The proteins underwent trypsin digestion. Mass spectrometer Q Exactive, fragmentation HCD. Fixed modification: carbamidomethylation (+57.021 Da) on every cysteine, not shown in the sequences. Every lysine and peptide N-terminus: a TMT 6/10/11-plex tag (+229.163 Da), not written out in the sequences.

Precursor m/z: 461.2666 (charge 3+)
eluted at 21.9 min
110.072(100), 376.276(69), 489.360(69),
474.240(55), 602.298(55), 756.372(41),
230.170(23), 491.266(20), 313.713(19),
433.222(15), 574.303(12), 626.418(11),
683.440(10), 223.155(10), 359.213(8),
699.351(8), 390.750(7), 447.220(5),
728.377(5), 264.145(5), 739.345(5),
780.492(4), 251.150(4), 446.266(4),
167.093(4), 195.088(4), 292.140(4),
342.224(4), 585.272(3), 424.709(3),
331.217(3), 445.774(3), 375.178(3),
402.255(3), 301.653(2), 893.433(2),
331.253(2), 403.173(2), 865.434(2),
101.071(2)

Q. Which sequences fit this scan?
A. EDQPGHIK
Confidence: near certain

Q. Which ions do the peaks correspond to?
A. {"110.072": "H immonium", "376.276": "y(1)+", "489.360": "y(2)+", "474.240": "b(2)+", "602.298": "b(3)+", "756.372": "b(5)+", "230.170": "intact tag", "313.713": "y(3)++", "574.303": "a(3)+", "626.418": "y(3)+", "683.440": "y(4)+", "223.155": "int(HI-CO)", "359.213": "b(1)+", "699.351": "b(4)+", "390.750": "y(5)++", "447.220": "b(6)++", "728.377": "a(5)+", "739.345": "b(5)-NH3+", "780.492": "y(5)+", "251.150": "int(HI)", "446.266": "y(6)-NH3++", "167.093": "int(GH-CO)", "195.088": "int(GH)", "292.140": "int(PGH)", "342.224": "y(4)++", "585.272": "b(3)-NH3+", "331.217": "a(1)+", "893.433": "b(6)+", "865.434": "a(6)+", "101.071": "Q immonium"}

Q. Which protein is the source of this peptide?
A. Zinc finger protein 592 (Predicted) (Zfp592, A6JCE7), residues 300 to 307.

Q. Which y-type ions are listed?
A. y1, y2, y3, y4 and y5.

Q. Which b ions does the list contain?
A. b1, b2, b3, b4, b5 and b6.

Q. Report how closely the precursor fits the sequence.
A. +0.9 ppm, based on a calculated m/z of 461.2662.